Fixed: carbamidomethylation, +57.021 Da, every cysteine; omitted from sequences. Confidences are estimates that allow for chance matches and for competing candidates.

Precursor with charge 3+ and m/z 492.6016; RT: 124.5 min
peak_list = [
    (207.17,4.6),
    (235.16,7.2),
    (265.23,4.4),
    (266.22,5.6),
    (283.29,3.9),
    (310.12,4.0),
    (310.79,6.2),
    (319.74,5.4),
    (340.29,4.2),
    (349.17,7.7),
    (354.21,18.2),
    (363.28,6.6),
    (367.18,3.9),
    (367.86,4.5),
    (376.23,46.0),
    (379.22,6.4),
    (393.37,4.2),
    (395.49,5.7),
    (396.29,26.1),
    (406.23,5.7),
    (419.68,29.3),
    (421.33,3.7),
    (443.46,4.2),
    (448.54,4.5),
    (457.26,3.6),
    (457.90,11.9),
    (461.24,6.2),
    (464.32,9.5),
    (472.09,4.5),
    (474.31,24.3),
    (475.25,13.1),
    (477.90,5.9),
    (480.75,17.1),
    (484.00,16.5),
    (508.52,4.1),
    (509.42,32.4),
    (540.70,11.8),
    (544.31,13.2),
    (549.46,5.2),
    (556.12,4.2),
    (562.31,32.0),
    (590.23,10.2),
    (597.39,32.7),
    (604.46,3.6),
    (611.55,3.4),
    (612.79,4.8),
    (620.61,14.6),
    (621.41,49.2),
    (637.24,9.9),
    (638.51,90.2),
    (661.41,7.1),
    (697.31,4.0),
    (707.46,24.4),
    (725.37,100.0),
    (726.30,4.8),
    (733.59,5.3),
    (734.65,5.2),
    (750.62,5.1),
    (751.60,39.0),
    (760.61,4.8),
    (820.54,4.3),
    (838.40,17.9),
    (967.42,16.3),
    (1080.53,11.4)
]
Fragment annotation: a2+ 207.17, b2+ 235.16, y2-H2O+ 265.23, y2-NH3+ 266.22, y2+ 283.29, y5++ 319.74, b6-H2O++ 354.21, b6++ 363.28, y6++ 376.23, y3+ 396.29, b7++ 419.68, y7++ 457.90, b4+ 461.24, y8++ 508.52, y4+ 509.42, b9++ 540.70, b5-H2O+ 544.31, b5+ 562.31, b10++ 597.39, y10++ 621.41, y5+ 638.51, b11++ 661.41, b6+ 725.37, b6+ 13C 726.30, y6+ 751.60, b7+ 838.40, b8+ 967.42, b9+ 1080.53
Leading candidate: FSPETYLELLQK[+8.0142]
ID confidence: secure, 99%
Also possible: none close
PTMs: a heavy SILAC label on K12
Calculated mass: 1474.7799 Da
Precursor error: +2.1 ppm
Share of listed intensity explained: 70%
Bond coverage: 9 of 11
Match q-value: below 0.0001
From protein: Putative long chain fatty acid-CoA ligase VraA (NWMN_2506, A0A0H3KAL4)
Location: 255-266
Precursor neutral mass: 1474.783 Da
Order not shown by the fragments: F1-S2, P3-E4

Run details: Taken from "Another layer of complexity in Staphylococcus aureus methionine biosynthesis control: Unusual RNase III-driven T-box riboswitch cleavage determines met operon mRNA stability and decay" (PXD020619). Species: Staphylococcus aureus subsp. aureus str. Newman. enzyme=trypsin. Dissociation method: CID. Expect fragment mass errors of up to 0.5 m/z.